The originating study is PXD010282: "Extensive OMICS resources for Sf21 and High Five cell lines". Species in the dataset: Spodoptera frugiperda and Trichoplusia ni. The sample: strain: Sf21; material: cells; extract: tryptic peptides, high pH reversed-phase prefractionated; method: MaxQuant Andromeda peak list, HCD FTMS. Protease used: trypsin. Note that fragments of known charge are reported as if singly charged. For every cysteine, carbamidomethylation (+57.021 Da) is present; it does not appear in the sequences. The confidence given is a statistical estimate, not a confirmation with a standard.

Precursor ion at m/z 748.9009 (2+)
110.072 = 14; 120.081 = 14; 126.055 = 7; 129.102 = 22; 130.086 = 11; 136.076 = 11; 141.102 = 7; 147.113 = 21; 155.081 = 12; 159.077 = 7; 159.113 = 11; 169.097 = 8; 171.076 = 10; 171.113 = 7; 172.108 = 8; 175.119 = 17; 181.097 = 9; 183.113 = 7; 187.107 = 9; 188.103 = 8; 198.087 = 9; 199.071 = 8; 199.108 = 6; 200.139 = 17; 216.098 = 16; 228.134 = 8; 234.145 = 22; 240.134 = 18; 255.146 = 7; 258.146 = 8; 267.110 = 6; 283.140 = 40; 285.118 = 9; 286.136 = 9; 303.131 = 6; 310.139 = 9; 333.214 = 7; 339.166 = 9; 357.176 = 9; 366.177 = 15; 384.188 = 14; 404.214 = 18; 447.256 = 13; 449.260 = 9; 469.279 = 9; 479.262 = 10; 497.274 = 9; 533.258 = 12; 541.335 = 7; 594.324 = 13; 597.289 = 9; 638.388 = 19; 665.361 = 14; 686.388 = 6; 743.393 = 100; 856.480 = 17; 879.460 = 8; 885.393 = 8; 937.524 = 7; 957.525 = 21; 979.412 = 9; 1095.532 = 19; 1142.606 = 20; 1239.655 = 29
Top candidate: ASVPGQTLPIEGAEK
Conf.: 0.99
Modified residues: none; Chemical formula: C65H109N17O23; Precursor mass error: -0.7 ppm; Explained intensity: 46%; Cleavages seen: 9 of 14; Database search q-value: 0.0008; Order taken from the database: A1-S2, G5-Q6, P9-I10, G12-E14
Ions assigned:
y(1): 147.113
y(4): 404.214
y(5): 533.258
y(7): 743.393
y(8): 856.480
y(9): 957.525
y(9)++: 479.262
y(11): 1142.606
y(12): 1239.655
b(2): 159.077
b(3): 258.146
y(1)-H2O: 129.102
y(1)-NH3: 130.086
b(3)-H2O: 240.134
int PGQ: 283.140
int PGQT: 384.188
int PGQTL: 497.274
int PGQTLP: 594.324
int PIEGAE: 597.289